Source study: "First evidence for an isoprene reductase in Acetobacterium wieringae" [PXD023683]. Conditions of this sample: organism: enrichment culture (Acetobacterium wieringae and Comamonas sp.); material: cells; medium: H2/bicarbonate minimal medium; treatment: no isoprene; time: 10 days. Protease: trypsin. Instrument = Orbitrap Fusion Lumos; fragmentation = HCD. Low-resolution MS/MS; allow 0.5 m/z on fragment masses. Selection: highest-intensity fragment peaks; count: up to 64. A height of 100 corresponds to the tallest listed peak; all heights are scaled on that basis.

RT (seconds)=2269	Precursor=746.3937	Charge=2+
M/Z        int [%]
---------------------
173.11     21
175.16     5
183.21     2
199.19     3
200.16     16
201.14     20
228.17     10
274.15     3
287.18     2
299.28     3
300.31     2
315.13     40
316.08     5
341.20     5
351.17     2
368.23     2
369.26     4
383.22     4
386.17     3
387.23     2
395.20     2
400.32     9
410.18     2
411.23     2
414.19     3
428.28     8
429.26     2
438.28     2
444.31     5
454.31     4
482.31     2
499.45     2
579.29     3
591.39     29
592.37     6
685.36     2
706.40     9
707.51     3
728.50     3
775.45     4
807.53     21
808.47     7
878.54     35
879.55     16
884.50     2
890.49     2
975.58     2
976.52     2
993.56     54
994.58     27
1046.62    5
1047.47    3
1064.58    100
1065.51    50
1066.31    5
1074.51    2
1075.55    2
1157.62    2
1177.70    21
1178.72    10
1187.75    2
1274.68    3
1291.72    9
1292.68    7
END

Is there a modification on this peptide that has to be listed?
No modifications to list.

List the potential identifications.
#1 SLNIADATDFGIVR, 99%

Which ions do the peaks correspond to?
  173.11 a2
  175.16 y1
  183.21 b2-H2O
  201.14 b2
  274.15 y2
  287.18 a3
  315.13 b3
  369.26 y3-H2O
  400.32 a4
  411.23 b4-NH3
  428.28 b4
  429.26 b4 iso1
  444.31 y4
  482.31 b5-NH3
  499.45 b5
  591.39 y5
  592.37 y5 iso1
  685.36 b7
  706.40 y6
  707.51 y6 iso1
  807.53 y7
  808.47 y7 iso1
  878.54 y8
  879.55 y8 iso1
  884.50 b9-NH3
  975.58 y9-H2O
  993.56 y9
  994.58 y9 iso1
  1046.62 y10-H2O
  1064.58 y10
  1065.51 y10 iso1
  1177.70 y11
  1178.72 y11 iso1
  1274.68 y12-NH3
  1291.72 y12
  1292.68 y12 iso1

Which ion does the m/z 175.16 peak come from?
The peak at m/z 175.16 is y1: the last residue (R), charge 1+.

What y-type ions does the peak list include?
y1, y2, y4, y5, y6, y7, y8, y9, y10, y11 and y12.

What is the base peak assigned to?
The ion y10 accounts for m/z 1064.58: the last 10 residues (ADATDFGIVR), charge 1+.